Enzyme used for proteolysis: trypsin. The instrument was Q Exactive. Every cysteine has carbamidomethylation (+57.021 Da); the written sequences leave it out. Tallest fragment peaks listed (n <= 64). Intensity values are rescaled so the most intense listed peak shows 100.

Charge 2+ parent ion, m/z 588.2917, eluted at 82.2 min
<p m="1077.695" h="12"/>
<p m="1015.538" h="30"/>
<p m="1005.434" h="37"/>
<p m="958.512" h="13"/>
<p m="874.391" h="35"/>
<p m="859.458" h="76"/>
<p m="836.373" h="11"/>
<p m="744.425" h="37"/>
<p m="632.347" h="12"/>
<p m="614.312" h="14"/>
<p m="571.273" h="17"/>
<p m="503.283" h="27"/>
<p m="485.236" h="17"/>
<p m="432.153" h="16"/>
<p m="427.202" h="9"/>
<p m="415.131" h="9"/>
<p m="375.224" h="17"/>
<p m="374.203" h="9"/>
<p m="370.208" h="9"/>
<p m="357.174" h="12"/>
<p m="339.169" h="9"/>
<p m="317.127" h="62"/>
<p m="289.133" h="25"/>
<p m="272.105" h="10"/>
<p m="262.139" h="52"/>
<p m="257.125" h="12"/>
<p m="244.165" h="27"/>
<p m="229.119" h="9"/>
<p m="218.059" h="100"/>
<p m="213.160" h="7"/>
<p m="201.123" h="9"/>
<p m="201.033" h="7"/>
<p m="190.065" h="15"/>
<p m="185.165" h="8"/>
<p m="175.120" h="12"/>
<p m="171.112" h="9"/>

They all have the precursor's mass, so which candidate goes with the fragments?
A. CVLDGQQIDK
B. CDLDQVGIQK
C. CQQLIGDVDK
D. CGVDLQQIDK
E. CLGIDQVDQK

CGVDLQQIDK, option D.

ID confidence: high, 99%
Fragment matches:
m/z 190.07: a2
m/z 201.12: DL-CO internal
m/z 218.06: b2
m/z 229.12: DL internal
m/z 257.13: QQ internal
m/z 262.14: y2
m/z 289.13: a3
m/z 317.13: b3
m/z 357.17: DLQ internal
m/z 370.21: LQQ internal
m/z 375.22: y3
m/z 432.15: b4
m/z 485.24: DLQQ internal
m/z 503.28: y4
m/z 614.31: y5-NH3
m/z 744.43: y6
m/z 859.46: y7
m/z 958.51: y8
m/z 1015.54: y9